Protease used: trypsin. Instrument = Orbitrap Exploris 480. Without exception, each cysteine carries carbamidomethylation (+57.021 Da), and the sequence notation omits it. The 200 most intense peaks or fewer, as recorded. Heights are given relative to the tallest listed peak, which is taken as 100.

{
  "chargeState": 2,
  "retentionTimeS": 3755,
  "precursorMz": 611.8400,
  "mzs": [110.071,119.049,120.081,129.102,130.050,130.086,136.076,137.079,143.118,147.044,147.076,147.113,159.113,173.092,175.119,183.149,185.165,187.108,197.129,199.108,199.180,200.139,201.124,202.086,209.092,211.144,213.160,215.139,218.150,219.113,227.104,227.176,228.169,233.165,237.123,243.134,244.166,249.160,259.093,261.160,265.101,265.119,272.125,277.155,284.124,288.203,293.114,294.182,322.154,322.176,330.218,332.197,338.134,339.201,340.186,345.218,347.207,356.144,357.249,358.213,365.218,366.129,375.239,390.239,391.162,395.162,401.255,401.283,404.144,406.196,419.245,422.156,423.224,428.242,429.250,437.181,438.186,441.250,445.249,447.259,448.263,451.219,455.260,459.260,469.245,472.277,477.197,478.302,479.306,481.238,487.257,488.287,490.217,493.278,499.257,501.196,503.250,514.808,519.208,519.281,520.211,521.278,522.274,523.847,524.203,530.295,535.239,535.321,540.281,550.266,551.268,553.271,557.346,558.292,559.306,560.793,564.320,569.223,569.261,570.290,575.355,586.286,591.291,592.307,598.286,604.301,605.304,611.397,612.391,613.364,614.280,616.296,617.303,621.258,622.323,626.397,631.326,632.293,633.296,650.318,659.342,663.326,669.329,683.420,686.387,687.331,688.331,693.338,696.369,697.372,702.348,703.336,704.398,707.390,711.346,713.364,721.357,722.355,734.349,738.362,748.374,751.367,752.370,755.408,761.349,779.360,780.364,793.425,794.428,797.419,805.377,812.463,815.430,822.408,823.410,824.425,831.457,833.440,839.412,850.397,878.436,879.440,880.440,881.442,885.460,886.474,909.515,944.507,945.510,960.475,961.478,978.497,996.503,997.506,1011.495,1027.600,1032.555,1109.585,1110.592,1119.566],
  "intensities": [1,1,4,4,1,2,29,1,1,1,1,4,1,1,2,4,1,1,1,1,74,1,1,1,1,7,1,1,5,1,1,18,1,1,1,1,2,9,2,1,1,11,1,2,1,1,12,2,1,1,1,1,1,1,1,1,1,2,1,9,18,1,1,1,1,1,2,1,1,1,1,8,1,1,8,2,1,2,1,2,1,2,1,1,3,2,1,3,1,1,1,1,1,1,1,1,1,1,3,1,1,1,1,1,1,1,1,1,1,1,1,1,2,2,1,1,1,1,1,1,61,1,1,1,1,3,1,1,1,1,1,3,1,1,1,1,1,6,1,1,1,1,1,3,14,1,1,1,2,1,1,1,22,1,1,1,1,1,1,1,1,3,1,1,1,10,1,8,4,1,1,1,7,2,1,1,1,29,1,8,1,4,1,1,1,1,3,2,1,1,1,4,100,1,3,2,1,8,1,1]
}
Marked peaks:
m/z 147.11: y1+
m/z 218.15: y2+
m/z 365.22: y3+
m/z 478.30: y4+
m/z 575.36: y5+
m/z 704.40: y6+
m/z 833.44: y7+
m/z 996.50: y8+
m/z 1109.59: y9+
m/z 227.18: b2+
m/z 390.24: b3+
m/z 519.28: b4+
m/z 129.10: y1-H2O+
m/z 130.09: y1-NH3+
m/z 200.14: y2-H2O+
m/z 201.12: y2-NH3+
m/z 347.21: y3-H2O+
m/z 686.39: y6-H2O+
m/z 815.43: y7-H2O+
m/z 978.50: y8-H2O+
m/z 199.18: a2+
m/z 183.15: PL-CO internal
m/z 199.11: EP-CO internal
m/z 209.09: EP-H2O internal
m/z 211.14: PL internal
m/z 219.11: FA internal
m/z 227.10: EP internal
m/z 233.17: LF-CO internal
m/z 249.16: IY-CO internal
m/z 259.09: EE internal
m/z 261.16: LF internal
m/z 265.12: YE-CO internal
m/z 277.16: IY internal
m/z 293.11: YE internal
m/z 322.18: EPL-H2O internal
m/z 332.20: LFA internal
m/z 338.13: EEP-H2O internal
m/z 340.19: EPL internal
m/z 356.14: EEP internal
m/z 358.21: PLF internal
m/z 404.14: YEE-H2O internal
m/z 406.20: IYE internal
m/z 422.16: YEE internal
m/z 429.25: PLFA internal
m/z 487.26: EPLF internal
m/z 519.21: YEEP internal
m/z 535.24: IYEE internal
m/z 120.08: imm F
m/z 136.08: imm Y
m/z 137.08: imm Y iso1
m/z 479.31: y4+ iso1
m/z 520.21: YEEP internal iso1
m/z 997.51: y8+ iso1
m/z 1110.59: y9+ iso1
Putative IDs:
1. LIYEEPLFAK: 99%
PTMs: none | Elemental formula: C60H91N11O16 | Error: +0.8 ppm | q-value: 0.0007 | Neutral mass: 1221.665 Da